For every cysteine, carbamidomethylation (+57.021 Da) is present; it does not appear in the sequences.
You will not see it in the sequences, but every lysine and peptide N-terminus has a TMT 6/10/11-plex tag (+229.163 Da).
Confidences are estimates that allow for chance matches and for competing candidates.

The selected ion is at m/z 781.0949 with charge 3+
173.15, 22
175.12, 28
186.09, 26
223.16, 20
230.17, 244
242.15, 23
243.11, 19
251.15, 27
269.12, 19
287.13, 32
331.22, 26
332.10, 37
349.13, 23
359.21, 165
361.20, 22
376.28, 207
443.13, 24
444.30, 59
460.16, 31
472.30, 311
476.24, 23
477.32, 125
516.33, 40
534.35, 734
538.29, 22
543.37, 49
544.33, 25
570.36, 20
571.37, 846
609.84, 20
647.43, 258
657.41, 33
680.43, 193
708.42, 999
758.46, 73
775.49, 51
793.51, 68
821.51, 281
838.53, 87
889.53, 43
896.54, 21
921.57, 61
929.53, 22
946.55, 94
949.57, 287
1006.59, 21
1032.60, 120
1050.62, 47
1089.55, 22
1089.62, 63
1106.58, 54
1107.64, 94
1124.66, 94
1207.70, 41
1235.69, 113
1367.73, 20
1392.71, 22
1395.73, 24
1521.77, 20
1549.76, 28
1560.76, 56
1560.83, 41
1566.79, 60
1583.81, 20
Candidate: EIVHIQTGQCGNQIGTK
ID confidence: tentative
Also possible: EIVHLQTGQCGNQIGTK (tentative)
The I/L forms fit the peaks equally well.
Explained peaks (best match):
int GQ 186.09
int HI-CO 223.16
intact tag 230.17
int IQ 242.15
int NQ 243.11
int HI 251.15
int QTG-H2O 269.12
int QTG 287.13
a1 331.22
int CGN 332.10
b1 359.21
y1 376.28
a2 444.30
int QCGN 460.16
b2 472.30
y2 477.32
y3-H2O 516.33
y3 534.35
a3 543.37
b3 571.37
b9-NH3^2 609.84
y4 647.43
a4 680.43
b4 708.42
y5-NH3 758.46
y5 775.49
a5 793.51
b5 821.51
y6 889.53
a6 921.57
y7-NH3 929.53
y7 946.55
b6 949.57
b7-H2O 1032.60
b7 1050.62
y8-NH3 1089.55
b8-H2O 1089.62
y8 1106.58
b8 1107.64
a9 1207.70
b9 1235.69
a10 1367.73
y11 1392.71
b10 1395.73
b12-NH3 1549.76
b12 1566.79

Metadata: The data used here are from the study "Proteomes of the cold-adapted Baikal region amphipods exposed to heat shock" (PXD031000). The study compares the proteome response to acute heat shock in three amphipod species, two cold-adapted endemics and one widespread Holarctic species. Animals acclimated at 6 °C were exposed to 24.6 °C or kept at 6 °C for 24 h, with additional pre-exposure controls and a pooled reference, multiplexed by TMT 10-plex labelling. Experimental condition: organism: Eulimnogammarus verrucosus; material: whole body; mixed conditions: heat shock (24.6 °C, 24 h), control 6 °C before and after exposition, pooled reference. Proteolytic enzyme: trypsin. The instrument in this experiment was Q Exactive. Fragment peaks have been charge-reduced to 1+ wherever their charge could be determined.